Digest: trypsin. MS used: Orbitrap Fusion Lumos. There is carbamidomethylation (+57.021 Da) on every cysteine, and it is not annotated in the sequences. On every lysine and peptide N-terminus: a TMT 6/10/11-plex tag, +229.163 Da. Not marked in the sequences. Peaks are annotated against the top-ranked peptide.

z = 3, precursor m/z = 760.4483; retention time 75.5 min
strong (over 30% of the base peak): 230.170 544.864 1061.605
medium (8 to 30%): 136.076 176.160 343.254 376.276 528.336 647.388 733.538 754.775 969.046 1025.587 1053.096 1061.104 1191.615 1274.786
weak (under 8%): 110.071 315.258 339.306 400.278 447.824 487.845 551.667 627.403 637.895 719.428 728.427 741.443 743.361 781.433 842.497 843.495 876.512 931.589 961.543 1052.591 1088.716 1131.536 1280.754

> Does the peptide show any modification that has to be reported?
No.

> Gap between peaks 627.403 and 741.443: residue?
Delta = 114.040; match: asparagine (N) (residue mass 114.043).

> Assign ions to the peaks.
376.276: y1, 733.538: y2, 487.845: y4^2, 1088.716: y5, 544.864: y5^2, 1274.786: y7, 637.895: y7^2, 719.428: y8^2, 876.512: y11^2, 969.046: y13^2, 343.254: b1, 400.278: b2, 528.336: b3, 627.403: b4, 741.443: b5, 842.497: b6, 1191.615: b9, 315.258: a1, 754.775: p-17^3, 136.076: imm Y, 230.170: cleaved tag

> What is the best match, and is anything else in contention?
LGQVNTYADNLQKK (confident)

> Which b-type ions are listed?
b1, b2, b3, b4, b5, b6 and b9.

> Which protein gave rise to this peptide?
Apolipoprotein A-IV (APOA4, M3W955), residues 66 to 79.

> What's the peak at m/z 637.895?
m/z: 637.895 | Ion: y7^2 | Description: the last 7 residues (ADNLQKK), charge 2+

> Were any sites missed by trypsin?
It contains 1, located after K13.